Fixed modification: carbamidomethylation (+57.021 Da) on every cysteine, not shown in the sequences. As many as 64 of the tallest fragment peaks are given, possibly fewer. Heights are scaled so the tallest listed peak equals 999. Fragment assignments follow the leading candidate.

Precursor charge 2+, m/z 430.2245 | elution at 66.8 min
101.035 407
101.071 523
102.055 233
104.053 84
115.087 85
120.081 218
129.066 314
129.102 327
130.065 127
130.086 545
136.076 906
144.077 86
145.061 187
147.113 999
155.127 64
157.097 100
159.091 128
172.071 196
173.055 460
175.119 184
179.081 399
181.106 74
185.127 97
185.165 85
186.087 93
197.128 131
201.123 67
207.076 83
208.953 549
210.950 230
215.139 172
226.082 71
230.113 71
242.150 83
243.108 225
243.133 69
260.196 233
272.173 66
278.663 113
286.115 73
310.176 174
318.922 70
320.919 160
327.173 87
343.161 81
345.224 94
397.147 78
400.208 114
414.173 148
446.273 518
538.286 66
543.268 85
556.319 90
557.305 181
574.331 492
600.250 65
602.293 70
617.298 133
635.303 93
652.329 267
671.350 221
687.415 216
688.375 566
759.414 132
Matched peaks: 147.11 y1 +K, 260.20 y2 +I, 446.27 y3 +W, 574.33 y4 +Q, 688.38 y5 +N, 759.41 y6 +A, 101.04 b1 +[Carbamyl]-G, 172.07 b2 +A, 286.12 b3 +N, 414.17 b4 +Q, 600.25 b5 +W, 129.10 y1-H2O, 130.09 y1-NH3, 557.31 y4-NH3, 671.35 y5-NH3, 397.15 b4-NH3, 144.08 a2, 101.07 imm(Q), 159.09 imm(W)
Sequence: [Carbamyl]-GANQWIK [99%]
PTMs: carbamylation on the N-terminus
Molecular formula: C38H58N12O11
Monoisotopic mass: 858.4348 Da
Precursor mass error: -0.4 ppm
Explained intensity: 44%
Cleavages seen: 6 of 6
Source protein: Pyruvate dehydrogenase E1 component subunit alpha, somatic form, mitochondrial (PDHA1, P08559)
Protein positions: 379-385
Measured neutral mass: 858.434 Da
Order taken from the database: none

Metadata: Material from Homo sapiens was analysed. Sample conditions: material: cells; strain: 143B.TK- and its rho0 derivative (mixed); method: SILAC labelling, Q Exactive; silac mix: rho0 cells versus parental 143B.TK- cells. Digest: trypsin. These are HCD spectra.